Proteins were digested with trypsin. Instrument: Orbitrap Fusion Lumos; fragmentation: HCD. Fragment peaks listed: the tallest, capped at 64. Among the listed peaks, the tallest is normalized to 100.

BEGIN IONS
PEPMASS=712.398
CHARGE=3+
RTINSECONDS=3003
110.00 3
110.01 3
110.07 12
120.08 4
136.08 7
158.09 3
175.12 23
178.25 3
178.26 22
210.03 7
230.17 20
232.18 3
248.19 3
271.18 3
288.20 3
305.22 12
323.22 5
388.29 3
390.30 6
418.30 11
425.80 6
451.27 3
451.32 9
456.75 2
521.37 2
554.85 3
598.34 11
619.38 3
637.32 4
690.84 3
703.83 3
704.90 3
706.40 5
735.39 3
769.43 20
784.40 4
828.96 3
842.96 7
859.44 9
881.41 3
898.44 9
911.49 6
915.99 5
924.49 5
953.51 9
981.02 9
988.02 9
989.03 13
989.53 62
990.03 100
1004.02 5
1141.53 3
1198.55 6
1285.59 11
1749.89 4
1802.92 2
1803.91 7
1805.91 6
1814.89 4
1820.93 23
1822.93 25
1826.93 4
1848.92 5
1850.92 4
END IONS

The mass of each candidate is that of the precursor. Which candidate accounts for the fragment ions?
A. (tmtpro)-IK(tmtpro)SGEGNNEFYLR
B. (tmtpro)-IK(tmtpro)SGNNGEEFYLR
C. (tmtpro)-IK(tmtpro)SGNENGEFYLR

Answer C: (tmtpro)-IK(tmtpro)SGNENGEFYLR. The b and y ion matches total 15 for A, 16 for B and 19 for C.

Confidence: 0.99
Assigned peaks: 120.08 F immonium, 136.08 Y immonium, 158.09 y1-NH3, 175.12 y1, 271.18 y2-NH3, 288.20 y2, 305.22 cleaved tag, 390.30 a1, 418.30 b1, 425.80 b2²⁺, 451.27 y3, 554.85 b5²⁺, 598.34 y4, 619.38 b6²⁺, 704.90 b8²⁺, 706.40 precursor-H2O³⁺, 769.43 b9²⁺, 784.40 y6, 842.96 b10²⁺, 859.44 y12²⁺, 881.41 y7-NH3, 898.44 y7, 915.99 b11-NH3²⁺, 924.49 b11²⁺, 981.02 b12²⁺, 1141.53 y9, 1198.55 y10, 1285.59 y11